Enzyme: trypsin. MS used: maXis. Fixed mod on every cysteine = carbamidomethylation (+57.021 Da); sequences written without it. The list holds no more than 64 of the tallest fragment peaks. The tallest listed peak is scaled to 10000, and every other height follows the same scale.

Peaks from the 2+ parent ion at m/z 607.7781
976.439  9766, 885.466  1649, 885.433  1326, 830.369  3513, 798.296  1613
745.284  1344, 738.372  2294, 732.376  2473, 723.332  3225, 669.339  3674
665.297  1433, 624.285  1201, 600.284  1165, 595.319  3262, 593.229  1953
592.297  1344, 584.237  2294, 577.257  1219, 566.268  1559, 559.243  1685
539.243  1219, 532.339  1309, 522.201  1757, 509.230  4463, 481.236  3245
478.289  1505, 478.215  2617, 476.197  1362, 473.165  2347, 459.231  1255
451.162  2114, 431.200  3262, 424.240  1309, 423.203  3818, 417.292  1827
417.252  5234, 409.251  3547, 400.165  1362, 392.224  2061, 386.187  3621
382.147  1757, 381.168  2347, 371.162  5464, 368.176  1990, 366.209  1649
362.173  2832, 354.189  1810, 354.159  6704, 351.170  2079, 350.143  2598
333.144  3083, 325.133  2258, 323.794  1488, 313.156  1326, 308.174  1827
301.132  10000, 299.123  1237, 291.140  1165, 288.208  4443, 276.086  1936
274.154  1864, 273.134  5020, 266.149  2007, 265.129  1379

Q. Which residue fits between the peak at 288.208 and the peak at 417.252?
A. Measured gap 129.044 versus residue mass 129.043: a match to glutamate (E).

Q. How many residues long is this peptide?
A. Length: 9 residues.

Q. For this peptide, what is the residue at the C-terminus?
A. R, arginine.

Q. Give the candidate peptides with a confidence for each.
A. THFCHDELR, 0.98

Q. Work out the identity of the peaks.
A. y2 (288.21), b5-H2O++ (333.14), b3-H2O (368.18), b3 (386.19), y3 (417.25), y5 (669.34), b6 (798.30), y7 (976.44)

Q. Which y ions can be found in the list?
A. y2, y3, y5 and y7.